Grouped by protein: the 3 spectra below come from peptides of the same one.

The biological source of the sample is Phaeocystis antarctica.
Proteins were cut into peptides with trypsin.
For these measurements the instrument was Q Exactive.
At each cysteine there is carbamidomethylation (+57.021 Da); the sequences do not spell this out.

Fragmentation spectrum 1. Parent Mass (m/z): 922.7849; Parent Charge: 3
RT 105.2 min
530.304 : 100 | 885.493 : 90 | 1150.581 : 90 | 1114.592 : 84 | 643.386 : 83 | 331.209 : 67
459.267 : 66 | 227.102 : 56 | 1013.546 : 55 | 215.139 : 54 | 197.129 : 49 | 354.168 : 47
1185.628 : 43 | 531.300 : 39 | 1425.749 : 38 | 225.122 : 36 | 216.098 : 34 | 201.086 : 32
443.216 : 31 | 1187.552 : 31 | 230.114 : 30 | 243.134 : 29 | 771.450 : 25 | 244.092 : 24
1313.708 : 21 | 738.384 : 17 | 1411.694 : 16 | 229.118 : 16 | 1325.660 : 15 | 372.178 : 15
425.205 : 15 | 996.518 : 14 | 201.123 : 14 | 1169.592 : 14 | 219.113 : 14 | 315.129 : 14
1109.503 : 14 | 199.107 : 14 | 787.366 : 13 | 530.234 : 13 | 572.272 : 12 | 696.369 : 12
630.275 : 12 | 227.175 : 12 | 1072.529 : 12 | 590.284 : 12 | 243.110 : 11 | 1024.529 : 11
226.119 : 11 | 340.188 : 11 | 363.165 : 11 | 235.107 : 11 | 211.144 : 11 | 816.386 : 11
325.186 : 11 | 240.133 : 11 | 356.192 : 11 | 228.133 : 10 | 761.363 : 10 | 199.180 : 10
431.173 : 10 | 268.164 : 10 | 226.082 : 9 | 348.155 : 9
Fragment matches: 201.09 int(EA), 201.12 int(DL-CO), 215.14 a_2, 216.10 int(SQ), 219.11 int(AF), 225.12 b_2-H2O, 229.12 int(DL), 230.11 int(TQ), 235.11 int(FS), 243.11 int(QN), 243.13 b_2, 244.09 int(DQ), 315.13 int(DQA), 331.21 y_3, 348.16 int(EAF), 354.17 b_3-H2O, 356.19 int(NQL), 363.17 int(FSQ), 372.18 b_3, 425.21 b_4-H2O, 443.22 b_4, 459.27 y_4, 530.30 y_5, 572.27 b_5-H2O, 590.28 b_5, 643.39 y_6, 771.45 y_7, 787.37 b_7-H2O, 885.49 y_8, 996.52 y_9-NH3, 1013.55 y_9, 1114.59 y_10, 1185.63 y_11, 1313.71 y_12, 1411.69 y_13-NH3
Proposed peptides:
1. ELEAFSQFASDLDQATQNQLAQGVR (0.99)

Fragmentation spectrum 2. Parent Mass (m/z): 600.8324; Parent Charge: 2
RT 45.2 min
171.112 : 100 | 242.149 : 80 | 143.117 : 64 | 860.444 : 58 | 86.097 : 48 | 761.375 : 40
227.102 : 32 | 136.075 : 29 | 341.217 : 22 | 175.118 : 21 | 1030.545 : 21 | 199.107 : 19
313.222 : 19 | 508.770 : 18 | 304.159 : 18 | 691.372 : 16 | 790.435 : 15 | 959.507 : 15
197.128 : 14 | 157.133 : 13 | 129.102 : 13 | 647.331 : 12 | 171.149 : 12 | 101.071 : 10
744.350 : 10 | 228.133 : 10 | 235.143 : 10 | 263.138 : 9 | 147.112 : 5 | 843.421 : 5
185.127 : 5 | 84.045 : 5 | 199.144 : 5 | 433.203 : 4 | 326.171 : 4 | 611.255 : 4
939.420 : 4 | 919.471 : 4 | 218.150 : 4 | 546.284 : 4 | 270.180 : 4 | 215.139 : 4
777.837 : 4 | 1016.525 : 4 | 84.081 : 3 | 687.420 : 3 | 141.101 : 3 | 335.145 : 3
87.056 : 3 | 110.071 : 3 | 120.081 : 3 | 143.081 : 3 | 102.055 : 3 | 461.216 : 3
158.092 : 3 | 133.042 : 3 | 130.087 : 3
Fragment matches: 84.05 imm. E-H2O, 86.10 imm. L/I, 87.06 imm. N, 102.06 imm. E, 143.08 int(AA), 143.12 a_2, 158.09 y_1-NH3, 171.11 b_2, 171.15 int(VV-CO), 175.12 y_1, 197.13 int(TL-H2O), 199.14 int(VV), 215.14 int(TL), 242.15 b_3, 270.18 int(AVV), 304.16 y_2, 313.22 a_4, 341.22 b_4, 433.20 y_3, 546.28 y_4, 647.33 y_5, 744.35 y_6-NH3, 761.38 y_6, 843.42 y_7-NH3, 860.44 y_7, 959.51 y_8, 1030.55 y_9
Proposed peptides:
1. VAAVVNTLEER (0.99)

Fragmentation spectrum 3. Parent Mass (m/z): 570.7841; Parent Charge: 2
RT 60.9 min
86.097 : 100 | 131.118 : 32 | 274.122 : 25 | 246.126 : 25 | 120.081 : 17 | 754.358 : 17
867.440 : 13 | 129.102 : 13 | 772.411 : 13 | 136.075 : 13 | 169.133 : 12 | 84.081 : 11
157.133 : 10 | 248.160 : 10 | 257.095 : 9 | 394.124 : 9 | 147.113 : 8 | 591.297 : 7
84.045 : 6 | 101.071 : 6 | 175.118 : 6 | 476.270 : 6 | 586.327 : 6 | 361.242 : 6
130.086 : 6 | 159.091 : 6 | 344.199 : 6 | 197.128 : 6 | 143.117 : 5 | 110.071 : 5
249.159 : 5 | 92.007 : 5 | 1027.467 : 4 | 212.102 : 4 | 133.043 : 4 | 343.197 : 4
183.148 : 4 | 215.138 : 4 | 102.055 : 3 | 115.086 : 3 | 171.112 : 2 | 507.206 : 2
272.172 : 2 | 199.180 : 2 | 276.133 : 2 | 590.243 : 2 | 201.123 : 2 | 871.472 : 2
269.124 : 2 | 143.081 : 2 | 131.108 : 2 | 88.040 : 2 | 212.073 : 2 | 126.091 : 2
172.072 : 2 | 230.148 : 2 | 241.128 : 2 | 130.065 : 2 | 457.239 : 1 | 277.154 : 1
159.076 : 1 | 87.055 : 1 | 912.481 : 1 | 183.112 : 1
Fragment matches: 84.08 imm. K-NH3, 86.10 imm. L/I, 88.04 imm. D, 129.10 y_1-H2O, 130.09 y_1-NH3, 133.04 imm. C(cam), 136.08 imm. Y, 147.11 y_1, 197.13 int(LT-H2O), 215.14 int(LT), 230.15 y_2-H2O, 246.13 a_2, 248.16 y_2, 249.16 int(IY-CO), 274.12 b_2, 277.15 int(IY), 361.24 y_3, 394.12 int(YDD), 476.27 y_4, 507.21 int(IYDD), 591.30 y_5, 754.36 y_6, 867.44 y_7, 1027.47 y_8
Proposed peptides:
1. LCIYDDLTK (0.99)

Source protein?
ATP synthase subunit alpha (atpA, G9FIC2).

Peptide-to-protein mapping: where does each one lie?
VAAVVNTLEER (206-216), LCIYDDLTK (258-266), ELEAFSQFASDLDQATQNQLAQGVR (392-416).

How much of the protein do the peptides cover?
45 of the 501 residues, or 9%.